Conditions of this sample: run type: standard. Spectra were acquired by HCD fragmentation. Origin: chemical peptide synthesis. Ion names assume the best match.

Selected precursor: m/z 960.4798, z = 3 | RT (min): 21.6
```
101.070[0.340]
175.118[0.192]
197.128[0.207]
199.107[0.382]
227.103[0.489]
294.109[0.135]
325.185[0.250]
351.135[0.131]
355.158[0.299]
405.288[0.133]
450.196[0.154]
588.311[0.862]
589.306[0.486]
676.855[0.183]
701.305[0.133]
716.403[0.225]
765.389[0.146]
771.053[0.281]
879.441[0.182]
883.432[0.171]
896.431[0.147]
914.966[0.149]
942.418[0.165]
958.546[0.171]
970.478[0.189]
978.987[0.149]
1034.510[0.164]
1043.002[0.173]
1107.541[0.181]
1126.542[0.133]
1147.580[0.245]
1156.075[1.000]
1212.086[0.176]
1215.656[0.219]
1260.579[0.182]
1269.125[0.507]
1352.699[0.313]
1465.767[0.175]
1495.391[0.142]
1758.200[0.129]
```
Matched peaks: [(175.12, "y1"), (588.31, "y5"), (716.40, "y6"), (958.55, "y8"), (1215.66, "y10"), (1352.70, "y11"), (676.86, "y11++"), (1465.77, "y12"), (879.44, "y14++"), (914.97, "y15++"), (978.99, "y16++"), (1107.54, "y18++"), (1156.08, "y19++"), (1269.13, "y21++"), (970.48, "y16-NH3++"), (1034.51, "y17-NH3++"), (1147.58, "y19-NH3++"), (1212.09, "y20-NH3++"), (197.13, "b2-H2O"), (325.19, "b3-H2O"), (199.11, "internal-PT"), (227.10, "internal-PE"), (355.16, "internal-QPE"), (101.07, "immonium Q")]
Rank 1: ITQPEPEQQAYELHQENKKPTSQR [high, 99%]
Modified residues: none
Formula: C123H195N37O43
Calculated mass: 2878.4209 Da
Mass error: -1.2 ppm
Share of listed intensity explained: 72%
Bonds covered: 13 of 23
Stretches of unproven order: I1-Q3, P4-E5, E7-Q8, Y11-E12, Q15-E16, N17-K18, P20-Q23